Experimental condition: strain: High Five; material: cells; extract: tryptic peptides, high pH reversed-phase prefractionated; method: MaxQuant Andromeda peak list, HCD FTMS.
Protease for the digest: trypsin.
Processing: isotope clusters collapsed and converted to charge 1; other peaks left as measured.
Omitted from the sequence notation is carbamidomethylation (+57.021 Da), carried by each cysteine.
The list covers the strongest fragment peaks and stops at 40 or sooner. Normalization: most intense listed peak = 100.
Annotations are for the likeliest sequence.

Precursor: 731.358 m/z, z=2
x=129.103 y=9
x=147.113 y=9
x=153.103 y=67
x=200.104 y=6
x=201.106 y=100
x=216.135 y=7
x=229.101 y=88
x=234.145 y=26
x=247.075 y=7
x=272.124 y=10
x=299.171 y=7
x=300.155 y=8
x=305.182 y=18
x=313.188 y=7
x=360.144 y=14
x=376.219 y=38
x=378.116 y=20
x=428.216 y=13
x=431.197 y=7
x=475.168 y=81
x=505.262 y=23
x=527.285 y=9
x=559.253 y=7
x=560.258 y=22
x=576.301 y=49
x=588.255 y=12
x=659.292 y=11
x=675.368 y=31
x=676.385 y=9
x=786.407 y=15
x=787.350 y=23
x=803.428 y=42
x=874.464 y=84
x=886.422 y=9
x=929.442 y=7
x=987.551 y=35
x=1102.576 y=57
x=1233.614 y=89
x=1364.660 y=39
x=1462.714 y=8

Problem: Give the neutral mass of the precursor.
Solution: The m/z less the proton mass (1.00728), all multiplied by 2, is 1460.701 Da.

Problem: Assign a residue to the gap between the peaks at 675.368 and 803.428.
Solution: Delta = 128.060; match: glutamine (Q) (residue mass 128.059).

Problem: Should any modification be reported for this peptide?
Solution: Negative.

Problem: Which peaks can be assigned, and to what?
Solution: {"y1": 147.11, "y2": 234.15, "y3": 305.18, "y4": 376.22, "y5": 505.26, "y6": 576.30, "y7": 675.37, "y8": 803.43, "y9": 874.46, "y10": 987.55, "y11": 1102.58, "y12": 1233.61, "y13": 1364.66, "b2": 229.10, "b3": 360.14, "b4": 475.17, "b5": 588.26, "b6": 659.29, "b7": 787.35, "b8": 886.42, "y1-H2O": 129.10, "y2-H2O": 216.14, "y8-NH3": 786.41, "a2": 201.11, "a5": 560.26, "AQ internal": 200.10, "MD internal": 247.08, "AEA internal": 272.12, "AQV internal": 299.17, "DLA internal": 300.16, "LAQ internal": 313.19, "MMD internal": 378.12, "DLAQ internal": 428.22, "MDLA internal": 431.20}

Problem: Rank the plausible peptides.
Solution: PMMDLAQVAEAASK, 99%